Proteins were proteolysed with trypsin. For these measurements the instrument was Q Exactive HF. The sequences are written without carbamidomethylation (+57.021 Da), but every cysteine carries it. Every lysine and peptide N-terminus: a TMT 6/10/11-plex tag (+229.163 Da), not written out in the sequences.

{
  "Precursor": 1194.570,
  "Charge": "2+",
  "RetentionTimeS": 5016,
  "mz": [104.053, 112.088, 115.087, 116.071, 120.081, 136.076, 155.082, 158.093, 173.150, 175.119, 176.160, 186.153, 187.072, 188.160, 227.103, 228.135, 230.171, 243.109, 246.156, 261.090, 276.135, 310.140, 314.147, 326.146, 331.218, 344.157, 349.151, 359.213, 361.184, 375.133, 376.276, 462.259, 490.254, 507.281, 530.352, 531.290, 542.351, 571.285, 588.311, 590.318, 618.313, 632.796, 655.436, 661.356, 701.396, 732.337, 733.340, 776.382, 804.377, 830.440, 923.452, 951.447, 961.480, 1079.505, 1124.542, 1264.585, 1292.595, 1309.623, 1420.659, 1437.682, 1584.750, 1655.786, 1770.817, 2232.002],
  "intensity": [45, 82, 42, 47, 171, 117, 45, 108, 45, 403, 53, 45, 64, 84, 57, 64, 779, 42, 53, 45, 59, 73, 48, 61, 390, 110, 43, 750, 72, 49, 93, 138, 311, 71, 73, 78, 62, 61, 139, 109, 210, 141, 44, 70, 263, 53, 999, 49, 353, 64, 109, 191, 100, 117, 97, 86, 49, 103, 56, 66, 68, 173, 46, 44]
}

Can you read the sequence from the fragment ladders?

The precursor appears at m/z 1194.570 with charge 2+; its neutral mass is 2387.125 Da.

The y-ion series, read from the C-terminus, with a start of 19.018 (water plus a proton):
y1 175.119: +156.101 = R
y 361.184: +186.065 = a gap (could be W, or A + D, or E + G, in either order)
y 531.290: +170.106 = a gap (could be A + V, or G + L/I, in either order)
y 588.311: +57.021 = G
y 701.396: +113.085 = L/I
y 830.440: +129.044 = E
y 961.480: +131.040 = M
y 1124.542: +163.062 = Y
y 1309.623: +185.081 = a gap (could be A + N, or G + Q, in either order)
y 1437.682: +128.059 = Q
y 1584.750: +147.068 = F
y 1655.786: +71.036 = A
y 1770.817: +115.031 = D
From the last y ion to the whole peptide (MH+): 617.32 = a gap (residues unknown)

b ions, from the N-terminus, starting at a proton (1.007):
b1 359.213: +358.206 = E with the terminal +229.16
b2 490.254: +131.041 = M
b3 618.313: +128.059 = Q
b4 733.340: +115.027 = D
b5 804.377: +71.037 = A
b6 951.447: +147.070 = F
b7 1079.505: +128.058 = Q
b9 1264.585: +185.080 = a gap (could be A + N, or G + Q, in either order)

Together the steps give EMQDAFQ{185.080}YMELG{170.106}{186.065}R, with each open stretch written as its mass. L is written for L/I.

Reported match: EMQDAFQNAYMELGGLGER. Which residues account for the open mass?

The gap of 185.080 is NA, calculated 185.080.
The gap of 170.106 is GL, calculated 170.106.
The gap of 186.065 is GE, calculated 186.064.
Its calculated mass is 2387.109 Da, and the precursor gives 2387.125.

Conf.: 0.99
Annotation:
y1	175.119
y3	361.184
y5	531.290
y6	588.311
y7	701.396
y8	830.440
y9	961.480
y10	1124.542
y12	1309.623
y13	1437.682
y14	1584.750
y15	1655.786
y16	1770.817
b1	359.213
b2	490.254
b3	618.313
b4	733.340
b5	804.377
b6	951.447
b7	1079.505
b9	1264.585
y1-NH3	158.093
y3-NH3	344.157
y6-NH3	571.285
y12-NH3	1292.595
y13-NH3	1420.659
a1	331.218
a2	462.259
a3	590.318
a5	776.382
a6	923.452
internal DA	187.072
internal LGG	228.135
internal QN	243.109
internal ME	261.090
internal FQ	276.135
internal QNA	314.147
internal NAY	349.151
internal MQD	375.133
Imm-M	104.053
Imm-R-NH3	112.088
Imm-F	120.081
Imm-Y	136.076
intact tag	230.171